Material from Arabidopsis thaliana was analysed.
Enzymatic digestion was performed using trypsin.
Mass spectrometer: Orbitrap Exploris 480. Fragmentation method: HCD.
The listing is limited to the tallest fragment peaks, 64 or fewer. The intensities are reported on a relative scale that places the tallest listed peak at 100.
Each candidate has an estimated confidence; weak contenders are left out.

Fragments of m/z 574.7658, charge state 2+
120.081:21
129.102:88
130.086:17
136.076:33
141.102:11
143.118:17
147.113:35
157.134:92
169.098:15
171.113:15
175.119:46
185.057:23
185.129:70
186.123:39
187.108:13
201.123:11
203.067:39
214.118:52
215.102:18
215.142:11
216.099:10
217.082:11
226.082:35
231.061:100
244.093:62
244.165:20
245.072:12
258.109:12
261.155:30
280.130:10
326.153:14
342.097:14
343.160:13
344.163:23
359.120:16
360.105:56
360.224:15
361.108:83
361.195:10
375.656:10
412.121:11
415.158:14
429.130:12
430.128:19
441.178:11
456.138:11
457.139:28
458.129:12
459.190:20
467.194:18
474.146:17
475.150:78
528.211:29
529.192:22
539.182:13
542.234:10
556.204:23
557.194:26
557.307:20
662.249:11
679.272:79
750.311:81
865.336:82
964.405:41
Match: ALVDAPDM[Dioxidation]ER (high)
PTMs: dioxidation on M8; Calculated monoisotopic mass: 1147.5179 Da; Share of listed intensity explained: 28%; Bonds covered: 6 of 9; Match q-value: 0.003; Observed mass: 1147.517 Da
Labelled peaks:
120.081:21 (unknown)
129.102:88 (unknown)
130.086:17 (unknown)
136.076:33 (unknown)
141.102:11 (unknown)
143.118:17 (unknown)
147.113:35 (unknown)
157.134:92 (a2)
169.098:15 (unknown)
171.113:15 (unknown)
175.119:46 (y1)
185.057:23 (unknown)
185.129:70 (b2)
186.123:39 (unknown)
187.108:13 (unknown)
201.123:11 (unknown)
203.067:39 (unknown)
214.118:52 (unknown)
215.102:18 (unknown)
215.142:11 (unknown)
216.099:10 (unknown)
217.082:11 (unknown)
226.082:35 (unknown)
231.061:100 (unknown)
244.093:62 (unknown)
244.165:20 (unknown)
245.072:12 (unknown)
258.109:12 (unknown)
261.155:30 (unknown)
280.130:10 (unknown)
326.153:14 (unknown)
342.097:14 (unknown)
343.160:13 (unknown)
344.163:23 (unknown)
359.120:16 (unknown)
360.105:56 (unknown)
360.224:15 (unknown)
361.108:83 (unknown)
361.195:10 (unknown)
375.656:10 (y6++)
412.121:11 (unknown)
415.158:14 (unknown)
429.130:12 (unknown)
430.128:19 (unknown)
441.178:11 (unknown)
456.138:11 (unknown)
457.139:28 (unknown)
458.129:12 (unknown)
459.190:20 (unknown)
467.194:18 (y3)
474.146:17 (unknown)
475.150:78 (unknown)
528.211:29 (unknown)
529.192:22 (unknown)
539.182:13 (unknown)
542.234:10 (unknown)
556.204:23 (unknown)
557.194:26 (unknown)
557.307:20 (unknown)
662.249:11 (y5-NH3)
679.272:79 (y5)
750.311:81 (y6)
865.336:82 (y7)
964.405:41 (y8)